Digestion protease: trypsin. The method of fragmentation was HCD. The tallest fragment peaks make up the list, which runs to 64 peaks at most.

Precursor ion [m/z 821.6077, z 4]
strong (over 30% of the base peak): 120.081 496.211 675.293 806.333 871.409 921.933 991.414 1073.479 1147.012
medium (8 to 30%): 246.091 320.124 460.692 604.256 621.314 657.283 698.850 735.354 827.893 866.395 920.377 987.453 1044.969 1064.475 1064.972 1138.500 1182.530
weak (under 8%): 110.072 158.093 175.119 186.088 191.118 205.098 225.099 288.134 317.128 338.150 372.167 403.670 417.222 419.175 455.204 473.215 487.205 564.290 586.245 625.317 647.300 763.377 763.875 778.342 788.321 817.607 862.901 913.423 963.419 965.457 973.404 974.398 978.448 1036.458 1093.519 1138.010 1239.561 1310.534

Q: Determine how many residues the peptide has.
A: Its length is 28 residues.

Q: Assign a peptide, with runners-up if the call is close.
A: HSFTMAMNAFGDMTSEEFRQVMNGFQNR (prob. 0.99)

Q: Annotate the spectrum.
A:
ion	m/z
H immonium	110.07
F immonium	120.08
y1-NH3	158.09
y1	175.12
internal NA	186.09
internal FG	205.10
b2	225.10
internal MN	246.09
internal AMN	317.13
internal FGD	320.12
b6^2+	338.15
b3	372.17
b7^2+	403.67
y3	417.22
b4-H2O	455.20
b8^2+	460.69
b4	473.22
b9-H2O^2+	487.21
b9^2+	496.21
y4	564.29
b5-H2O	586.25
b5	604.26
y5	621.31
y10^2+	625.32
a6	647.30
b6-H2O	657.28
b6	675.29
y11^2+	698.85
y6	735.35
y12^2+	763.38
y12^2+ isotope	763.88
a7	778.34
b7-H2O	788.32
b7	806.33
y13^2+	827.89
y14-NH3^2+	862.90
y7	866.40
y14^2+	871.41
y15-NH3^2+	913.42
b8	920.38
y15^2+	921.93
a9	963.42
y8	965.46
b9-H2O	973.40
y16-H2O^2+	978.45
y16^2+	987.45
b9	991.41
y17-NH3^2+	1036.46
y17^2+	1044.97
y18-H2O^2+	1064.48
y18-NH3^2+	1064.97
y18^2+	1073.48
y9	1093.52
y19-H2O^2+	1138.01
y19^2+	1147.01
y20^2+	1182.53
y21^2+	1239.56
b12	1310.53